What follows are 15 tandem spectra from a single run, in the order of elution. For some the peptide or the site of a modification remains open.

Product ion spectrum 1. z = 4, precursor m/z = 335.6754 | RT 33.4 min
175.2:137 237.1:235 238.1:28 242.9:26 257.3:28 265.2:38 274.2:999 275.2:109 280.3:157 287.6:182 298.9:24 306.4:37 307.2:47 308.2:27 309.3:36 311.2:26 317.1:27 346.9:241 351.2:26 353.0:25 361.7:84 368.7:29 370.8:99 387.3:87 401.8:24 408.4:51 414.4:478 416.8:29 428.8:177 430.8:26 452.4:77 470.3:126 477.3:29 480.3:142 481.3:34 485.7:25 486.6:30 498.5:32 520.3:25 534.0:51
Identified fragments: no ion series assigned
Best candidate: none found

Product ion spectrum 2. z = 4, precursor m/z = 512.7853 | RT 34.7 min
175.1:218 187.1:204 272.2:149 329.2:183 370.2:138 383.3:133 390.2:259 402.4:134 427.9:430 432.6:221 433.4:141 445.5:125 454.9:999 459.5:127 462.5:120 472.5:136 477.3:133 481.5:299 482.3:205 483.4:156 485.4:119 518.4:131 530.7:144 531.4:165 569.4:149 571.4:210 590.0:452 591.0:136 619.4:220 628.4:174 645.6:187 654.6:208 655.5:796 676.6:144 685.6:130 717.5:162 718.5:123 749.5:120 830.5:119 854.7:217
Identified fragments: y1 = 175.1 | y4 = 531.4 | y6 = 717.5 | y7 = 830.5 | y10^2 = 590.0 | y11^2 = 654.6 | b5 = 628.4 | y3 or b3 = 402.4
Best candidate: C(pam)VKPEIEYGKLSVEKVR 0.70

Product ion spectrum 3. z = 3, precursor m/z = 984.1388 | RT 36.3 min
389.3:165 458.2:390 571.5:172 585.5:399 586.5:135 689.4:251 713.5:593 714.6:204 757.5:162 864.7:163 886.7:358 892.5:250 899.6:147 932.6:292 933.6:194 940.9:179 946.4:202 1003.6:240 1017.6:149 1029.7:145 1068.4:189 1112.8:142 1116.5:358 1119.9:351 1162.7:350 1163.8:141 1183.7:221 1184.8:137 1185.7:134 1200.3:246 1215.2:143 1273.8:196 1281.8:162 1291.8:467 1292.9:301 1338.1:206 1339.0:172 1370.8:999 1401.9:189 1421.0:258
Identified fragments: no ion series assigned
Best candidate: no confident match

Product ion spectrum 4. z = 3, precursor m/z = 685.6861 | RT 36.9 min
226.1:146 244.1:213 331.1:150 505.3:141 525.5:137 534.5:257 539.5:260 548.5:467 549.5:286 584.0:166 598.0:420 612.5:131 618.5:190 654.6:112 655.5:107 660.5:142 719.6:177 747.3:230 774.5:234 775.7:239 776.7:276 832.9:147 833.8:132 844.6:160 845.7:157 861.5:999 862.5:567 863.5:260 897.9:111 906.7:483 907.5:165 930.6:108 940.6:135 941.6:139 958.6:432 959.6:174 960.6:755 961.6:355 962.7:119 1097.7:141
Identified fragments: y3 = 331.1 | y4 = 505.3 | y5 = 618.5 | y6 = 747.3 | y7 = 861.5 | y8 = 960.6 | y9 = 1097.7 | y13^2 = 776.7 | y14^2 = 832.9 | b6 = 660.5 | b7 = 774.5 | b9 = 958.6 | b10^2 = 548.5 | b11^2 = 598.0 | b13^2 = 719.6 | y10-18^2 = 584.0 | b9-18 = 940.6 | b10-18^2 = 539.5 | b3-18 or y2-18 = 226.1 | y2 or b3 = 244.1 | y15^2 or b16^2 = 906.7 | y7 13C = 862.5 | b9 13C = 959.6 | y8 13C = 961.6
Best candidate: GSVFLRNPSHVNELC(pam)SPK 0.75

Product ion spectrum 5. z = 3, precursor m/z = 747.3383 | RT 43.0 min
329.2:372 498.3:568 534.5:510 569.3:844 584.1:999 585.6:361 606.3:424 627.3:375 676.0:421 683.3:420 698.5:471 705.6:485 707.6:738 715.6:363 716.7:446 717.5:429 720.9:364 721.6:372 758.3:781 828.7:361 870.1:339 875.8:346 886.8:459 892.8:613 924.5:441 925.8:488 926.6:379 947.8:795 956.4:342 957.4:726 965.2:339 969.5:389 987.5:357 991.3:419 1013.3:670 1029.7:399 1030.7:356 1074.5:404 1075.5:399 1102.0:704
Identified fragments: y3 = 498.3 | y4 = 627.3 | y5 = 758.3 | y7 = 987.5 | y8 = 1074.5 | y11^2 = 707.6 | y13^2 = 828.7 | y14^2 = 892.8 | y15^2 = 956.4 | y16^2 = 1013.3 | y16^3 = 676.0 | b3 = 329.2 | b6 = 698.5 | b9^2 = 534.5 | b10^2 = 584.1
Best candidate: SKIQKLESDVSTQMEYC(cam)R with a calcium ion in place of two protons (+37.947 Da) (unlocalised) 0.90

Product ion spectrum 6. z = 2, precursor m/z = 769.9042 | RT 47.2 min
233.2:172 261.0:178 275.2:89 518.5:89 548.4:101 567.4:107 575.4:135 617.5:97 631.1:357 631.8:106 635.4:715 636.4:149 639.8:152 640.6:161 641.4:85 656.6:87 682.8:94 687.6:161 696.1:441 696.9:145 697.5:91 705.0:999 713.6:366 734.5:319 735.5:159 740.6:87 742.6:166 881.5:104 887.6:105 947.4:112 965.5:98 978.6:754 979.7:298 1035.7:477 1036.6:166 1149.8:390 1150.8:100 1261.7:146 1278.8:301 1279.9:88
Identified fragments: y2 = 275.2 | y4 = 548.4 | y5 = 635.4 | y6 = 734.5 | y7 = 881.5 | y8 = 978.6 | y9 = 1035.7 | y9^2 = 518.5 | y10 = 1149.8 | y10^2 = 575.4 | y11 = 1278.8 | y12^2 = 713.6 | y11-17 = 1261.7 | y11-18^2 = 631.1 | a2 = 233.2 | y5 13C = 636.4 | y6 13C = 735.5 | y8 13C = 979.7 | y9 13C = 1036.6 | y10 13C = 1150.8 | y11 13C = 1279.9
Best candidate: IFENGPFVSC(pam)VKK 0.75

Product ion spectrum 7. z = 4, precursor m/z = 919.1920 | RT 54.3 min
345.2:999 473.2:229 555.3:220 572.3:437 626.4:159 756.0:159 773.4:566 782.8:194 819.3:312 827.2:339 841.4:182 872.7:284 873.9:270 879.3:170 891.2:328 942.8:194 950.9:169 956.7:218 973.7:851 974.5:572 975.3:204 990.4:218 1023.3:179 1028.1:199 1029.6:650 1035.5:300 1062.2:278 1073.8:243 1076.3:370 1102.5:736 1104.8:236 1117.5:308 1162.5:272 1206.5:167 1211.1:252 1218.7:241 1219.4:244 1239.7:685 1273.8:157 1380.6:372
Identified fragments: no ion series assigned
Best candidate: no peptide assigned

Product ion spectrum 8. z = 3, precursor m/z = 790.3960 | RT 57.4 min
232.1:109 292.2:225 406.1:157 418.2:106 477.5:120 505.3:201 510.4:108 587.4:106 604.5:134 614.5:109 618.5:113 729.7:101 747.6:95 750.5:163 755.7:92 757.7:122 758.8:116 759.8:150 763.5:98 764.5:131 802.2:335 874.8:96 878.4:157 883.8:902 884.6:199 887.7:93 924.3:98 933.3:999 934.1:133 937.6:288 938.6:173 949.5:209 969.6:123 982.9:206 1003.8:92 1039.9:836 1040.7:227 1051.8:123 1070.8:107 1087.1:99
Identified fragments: y2 = 232.1 | y4 = 418.2 | y6 = 618.5 | y7 = 747.6 | y15^2 = 802.2 | y16^2 = 883.8 | y17^2 = 933.3 | y18^2 = 982.9 | y19^2 = 1039.9 | b2 = 292.2 | b3 = 406.1 | b4 = 505.3 | b5 = 604.5 | b5-17 = 587.4 | b6-17 = 750.5
Best candidate: YQNVVYPVRIESSSESLAN(deam)GR 0.85
Modifications: deamidation on N19
Formula: C102H161N29O36

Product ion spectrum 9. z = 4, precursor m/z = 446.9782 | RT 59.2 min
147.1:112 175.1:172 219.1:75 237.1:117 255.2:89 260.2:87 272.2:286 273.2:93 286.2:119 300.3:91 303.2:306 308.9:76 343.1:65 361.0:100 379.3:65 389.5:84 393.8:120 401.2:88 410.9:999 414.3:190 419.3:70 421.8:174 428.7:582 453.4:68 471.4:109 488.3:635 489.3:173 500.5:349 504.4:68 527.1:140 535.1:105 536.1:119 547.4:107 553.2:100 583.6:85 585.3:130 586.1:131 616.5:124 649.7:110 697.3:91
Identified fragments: y1 = 175.1 | y2 = 303.2 | y4 = 488.3 | y5 = 616.5 | y5^2 = 308.9 | y7^2 = 393.8 | y10^2 = 583.6 | y10^3 = 389.5 | y14^3 = 553.2 | b9^2 = 500.5 | b10^2 = 536.1 | b11^2 = 585.3 | b12^2 = 649.7 | y2-17 = 286.2 | y3-17 = 414.3 | y9^2 or b10-18^2 = 527.1 | y4 13C = 489.3
Best candidate: GATYNIIVEAVKGQQR + a calcium ion in place of two protons (+37.947 Da) (site open) 0.90

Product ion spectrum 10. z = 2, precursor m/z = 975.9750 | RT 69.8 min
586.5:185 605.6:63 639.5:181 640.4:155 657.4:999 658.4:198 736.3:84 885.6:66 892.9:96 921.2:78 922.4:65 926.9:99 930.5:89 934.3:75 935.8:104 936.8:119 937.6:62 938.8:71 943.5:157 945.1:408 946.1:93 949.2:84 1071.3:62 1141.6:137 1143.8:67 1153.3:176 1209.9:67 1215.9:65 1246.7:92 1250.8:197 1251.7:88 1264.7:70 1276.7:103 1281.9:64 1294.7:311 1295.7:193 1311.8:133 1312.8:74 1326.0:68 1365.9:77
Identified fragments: no ion series assigned
Best candidate: not identified

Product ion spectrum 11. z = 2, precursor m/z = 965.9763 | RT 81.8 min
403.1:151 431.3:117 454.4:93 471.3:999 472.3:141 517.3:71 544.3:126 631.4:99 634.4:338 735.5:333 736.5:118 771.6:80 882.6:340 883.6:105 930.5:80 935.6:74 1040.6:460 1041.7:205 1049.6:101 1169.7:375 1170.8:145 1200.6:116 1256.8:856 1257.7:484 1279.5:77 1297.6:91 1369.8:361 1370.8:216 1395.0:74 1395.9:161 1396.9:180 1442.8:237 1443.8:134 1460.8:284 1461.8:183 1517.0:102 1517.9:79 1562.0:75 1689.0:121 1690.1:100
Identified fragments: y4 = 471.3 | y5 = 634.4 | y6 = 735.5 | y7 = 882.6 | y9 = 1040.6 | y10 = 1169.7 | y11 = 1256.8 | y12 = 1369.8 | y13 = 1517.0 | y15 = 1689.0 | b10 = 1049.6 | b12 = 1297.6 | b13 = 1460.8 | y4-17 = 454.4 | y8-18 = 935.6 | b5-18 = 544.3 | b12-18 = 1279.5 | b13-18 = 1442.8 | y4 13C = 472.3 | y6 13C = 736.5 | y7 13C = 883.6 | y9 13C = 1041.7 | y10 13C = 1170.8 | y11 13C = 1257.7 | y12 13C = 1370.8 | b13-18 13C = 1443.8 | b13 13C = 1461.8 | y13 13C = 1517.9 | y15 13C = 1690.1
Best candidate: IEN(deam)GFLSESAFTYPLNK 0.85
Modifications: deamidation on N3
Formula: C89H131N19O29

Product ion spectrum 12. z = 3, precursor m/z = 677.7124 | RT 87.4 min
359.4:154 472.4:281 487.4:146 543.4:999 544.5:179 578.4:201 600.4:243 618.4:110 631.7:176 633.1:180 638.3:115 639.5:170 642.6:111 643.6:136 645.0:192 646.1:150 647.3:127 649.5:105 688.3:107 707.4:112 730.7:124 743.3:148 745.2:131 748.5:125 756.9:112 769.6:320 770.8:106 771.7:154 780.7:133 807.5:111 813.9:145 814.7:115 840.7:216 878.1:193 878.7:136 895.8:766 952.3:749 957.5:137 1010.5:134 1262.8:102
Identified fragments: y3 = 359.4 | y4 = 472.4 | y5 = 543.4 | y8 = 840.7 | y13^2 = 707.4 | y14^2 = 756.9 | y16^2 = 895.8 | y17^2 = 952.3 | b5 = 618.4 | b13^2 = 745.2 | b14^2 = 780.7 | y6-17 = 639.5 | b5-18 = 600.4 | b14-18^2 = 771.7 | y7 or b6 = 769.6 | b11 or y12 = 1262.8 | y5 13C = 544.5
Best candidate: KLYNVEATSYALLALLAR and a sodium ion in place of a proton (+21.982 Da), position not fixed by the fragments 0.90

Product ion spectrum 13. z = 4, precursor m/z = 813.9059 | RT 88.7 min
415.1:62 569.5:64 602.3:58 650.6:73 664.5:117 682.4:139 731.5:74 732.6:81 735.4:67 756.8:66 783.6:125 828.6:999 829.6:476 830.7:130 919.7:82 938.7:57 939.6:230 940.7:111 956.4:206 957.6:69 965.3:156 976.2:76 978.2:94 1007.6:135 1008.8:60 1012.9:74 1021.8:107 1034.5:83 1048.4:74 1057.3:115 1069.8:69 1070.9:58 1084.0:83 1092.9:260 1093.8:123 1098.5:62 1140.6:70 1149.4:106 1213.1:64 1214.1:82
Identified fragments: y5 = 602.3 | y6 = 731.5 | y7 = 828.6 | y7^2 = 415.1 | y9 = 1069.8 | y26^3 = 976.2 | b17^2 = 965.3 | b18^2 = 1021.8 | b19^2 = 1057.3 | b20^2 = 1092.9 | b21^2 = 1149.4 | b22^2 = 1213.1 | y8-18 = 938.7 | y8-17 = 939.6 | y7 13C = 829.6 | y8-17 13C = 940.7 | y9 13C = 1070.9
Best candidate: ETPFLSNPGTNLVFEDEIAALQPEVDKLK with a calcium ion in place of two protons (+37.947 Da) (unlocalised) 0.40

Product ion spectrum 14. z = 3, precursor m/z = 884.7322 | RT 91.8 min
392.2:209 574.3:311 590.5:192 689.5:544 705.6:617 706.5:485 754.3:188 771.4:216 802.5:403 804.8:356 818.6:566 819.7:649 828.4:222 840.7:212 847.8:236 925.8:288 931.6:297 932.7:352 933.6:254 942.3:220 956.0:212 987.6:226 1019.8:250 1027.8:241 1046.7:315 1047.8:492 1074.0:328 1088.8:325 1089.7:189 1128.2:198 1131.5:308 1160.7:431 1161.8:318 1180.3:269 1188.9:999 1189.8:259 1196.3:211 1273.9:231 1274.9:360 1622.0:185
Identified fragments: y5 = 574.3 | y6 = 689.5 | y7 = 802.5 | y9 = 987.6 | y10 = 1088.8 | y15^2 = 804.8 | y17^2 = 942.3 | y20^2 = 1131.5 | y21^2 = 1188.9 | b3 = 392.2 | b16^2 = 925.8 | y10 13C = 1089.7
Best candidate: IYDDDFFQNLDGVTNALDNVDAR and a sodium ion in place of a proton (+21.982 Da), position not fixed by the fragments 0.40

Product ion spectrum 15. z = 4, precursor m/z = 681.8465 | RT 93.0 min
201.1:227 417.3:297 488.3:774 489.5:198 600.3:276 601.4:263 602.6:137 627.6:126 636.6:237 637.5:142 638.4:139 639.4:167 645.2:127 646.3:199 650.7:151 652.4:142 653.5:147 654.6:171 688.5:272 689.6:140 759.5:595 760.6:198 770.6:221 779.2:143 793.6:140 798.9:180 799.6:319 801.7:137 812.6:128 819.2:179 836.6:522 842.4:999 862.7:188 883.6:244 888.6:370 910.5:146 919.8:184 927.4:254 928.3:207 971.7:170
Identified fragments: y4 = 417.3 | y5 = 488.3 | y7 = 688.5 | y8 = 759.5 | y9 = 888.6 | y15^2 = 779.2 | y23^3 = 842.4 | b2 = 201.1 | b8 = 927.4 | b15^2 = 862.7 | y5 13C = 489.5 | y7 13C = 689.6 | y8 13C = 760.6
Best candidate: SLESDLEDLKDQIAQLEASLAAAKK, carrying a calcium ion in place of two protons (+37.947 Da) at an undetermined site 0.90

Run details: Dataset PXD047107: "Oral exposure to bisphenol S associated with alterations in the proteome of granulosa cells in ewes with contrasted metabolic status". Derived from Ovis aries. Granulosa cells lysed in SDS buffer; 50 µg protein run on SDS-PAGE, cut into 4 strips, in-gel reduced, alkylated, trypsin digested, C18 cleaned; nanoLC (C18, 90 min gradient) on LTQ Orbitrap Velos Pro, positive DDA top-20 CID. Sample details: strain: Ile-de-France; material: granulosa cells from preovulatory follicles; fraction: gel band 1. Cleaved with trypsin. Analysis was carried out on LTQ Orbitrap Velos. Fragment m/z values are accurate only to about 0.5.